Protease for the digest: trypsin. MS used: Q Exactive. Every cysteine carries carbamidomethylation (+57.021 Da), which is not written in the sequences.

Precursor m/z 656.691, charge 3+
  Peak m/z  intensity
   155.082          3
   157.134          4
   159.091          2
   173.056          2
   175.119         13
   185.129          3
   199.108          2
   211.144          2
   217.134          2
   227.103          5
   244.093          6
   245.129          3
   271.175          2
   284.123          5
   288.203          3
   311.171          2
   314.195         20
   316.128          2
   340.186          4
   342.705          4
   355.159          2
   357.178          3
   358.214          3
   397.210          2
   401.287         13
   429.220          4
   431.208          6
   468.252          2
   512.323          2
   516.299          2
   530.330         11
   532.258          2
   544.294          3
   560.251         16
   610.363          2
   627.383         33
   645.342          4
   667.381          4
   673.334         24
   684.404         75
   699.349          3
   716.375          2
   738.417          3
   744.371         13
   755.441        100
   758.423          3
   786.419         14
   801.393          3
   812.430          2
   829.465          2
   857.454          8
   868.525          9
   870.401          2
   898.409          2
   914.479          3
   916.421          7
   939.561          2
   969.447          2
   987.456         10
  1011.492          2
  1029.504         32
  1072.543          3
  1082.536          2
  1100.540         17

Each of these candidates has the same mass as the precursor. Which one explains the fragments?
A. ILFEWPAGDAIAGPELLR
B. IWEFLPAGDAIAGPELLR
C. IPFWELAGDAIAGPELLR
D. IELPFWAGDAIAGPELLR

C, IPFWELAGDAIAGPELLR. For the b and y ions, the match counts are 16 for A, 17 for B, 20 for C and 16 for D.

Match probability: 0.99
Identified fragments: 155.082 [internal GP]; 157.134 [internal LA-CO]; 159.091 [imm W]; 173.056 [internal GD]; 175.119 [y1]; 185.129 [internal LA]; 199.108 [internal PE-CO]; 211.144 [b2]; 217.134 [internal PF-CO]; 227.103 [internal PE]; 244.093 [internal AGD]; 245.129 [internal PF]; 271.175 [y2-NH3]; 284.123 [internal GPE]; 288.203 [y2]; 314.195 [y5^2+]; 316.128 [internal WE]; 340.186 [internal PEL]; 342.705 [y6^2+]; 355.159 [internal AGPE]; 357.178 [internal LAGD]; 358.214 [b3]; 397.210 [internal GPEL]; 401.287 [y3]; 431.208 [internal PFW]; 512.323 [y4-H2O]; 516.299 [a4]; 530.330 [y4]; 544.294 [b4]; 560.251 [internal PFWE]; 627.383 [y5]; 645.342 [a5]; 667.381 [y6-NH3]; 673.334 [b5]; 684.404 [y6]; 738.417 [y7-NH3]; 744.371 [internal PFWELA]; 755.441 [y7]; 758.423 [a6]; 786.419 [b6]; 829.465 [a7]; 857.454 [b7]; 868.525 [y8]; 914.479 [b8]; 939.561 [y9]; 1011.492 [b9-H2O]; 1029.504 [b9]; 1072.543 [a10]; 1082.536 [b10-H2O]; 1100.540 [b10]